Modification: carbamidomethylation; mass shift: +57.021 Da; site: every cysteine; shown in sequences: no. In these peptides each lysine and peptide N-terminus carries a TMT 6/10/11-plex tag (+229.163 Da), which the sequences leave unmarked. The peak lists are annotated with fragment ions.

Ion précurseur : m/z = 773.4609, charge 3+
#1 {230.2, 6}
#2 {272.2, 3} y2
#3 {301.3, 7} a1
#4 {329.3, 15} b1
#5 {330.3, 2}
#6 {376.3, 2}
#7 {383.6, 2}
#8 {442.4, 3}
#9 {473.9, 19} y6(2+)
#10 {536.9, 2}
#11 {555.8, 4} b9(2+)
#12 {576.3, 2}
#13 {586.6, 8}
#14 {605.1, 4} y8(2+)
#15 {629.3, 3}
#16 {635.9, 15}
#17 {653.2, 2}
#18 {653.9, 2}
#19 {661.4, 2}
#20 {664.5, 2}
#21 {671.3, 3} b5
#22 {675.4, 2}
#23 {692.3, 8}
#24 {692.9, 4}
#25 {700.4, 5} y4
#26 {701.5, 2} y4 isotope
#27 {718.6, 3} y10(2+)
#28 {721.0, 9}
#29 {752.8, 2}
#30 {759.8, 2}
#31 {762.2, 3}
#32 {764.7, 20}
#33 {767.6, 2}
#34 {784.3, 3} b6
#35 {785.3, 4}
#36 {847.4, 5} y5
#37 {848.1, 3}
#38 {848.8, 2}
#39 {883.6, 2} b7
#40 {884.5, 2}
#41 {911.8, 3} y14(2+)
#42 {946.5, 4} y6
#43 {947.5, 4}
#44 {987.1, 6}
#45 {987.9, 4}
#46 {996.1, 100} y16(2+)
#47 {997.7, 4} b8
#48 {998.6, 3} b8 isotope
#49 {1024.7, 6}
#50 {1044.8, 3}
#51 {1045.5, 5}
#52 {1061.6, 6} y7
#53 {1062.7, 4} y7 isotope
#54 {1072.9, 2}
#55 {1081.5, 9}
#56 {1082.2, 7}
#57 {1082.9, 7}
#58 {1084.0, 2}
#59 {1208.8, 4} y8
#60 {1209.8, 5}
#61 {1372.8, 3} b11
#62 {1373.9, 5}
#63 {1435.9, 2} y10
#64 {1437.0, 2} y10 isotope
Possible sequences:
- VPASSLVNLFDVFAKPR, 0.99
Molecular formula: C103[13C]8H178N24[15N]2O27 | Precursor error: +1.9 ppm | Backbone bonds with an ion: 12 of 16 | Protein: Uncharacterized protein (PAPYR_1825, A0ABQ8URD0) | Location: 505-521 | Protein's organism: Paratrimastix pyriformis | Precursor neutral mass: 2317.361 Da | Order taken from the database: P2-A3, A14-K15, P16-R17

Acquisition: Species: Paratrimastix pyriformis. The sample: material: cells; tmt channels: differential centrifugation subcellular fractions (LOPIT). Proteolysis was carried out with trypsin. Fragment spectra were generated by CID and measured on Orbitrap Fusion. Fragment m/z values are accurate only to about 0.5.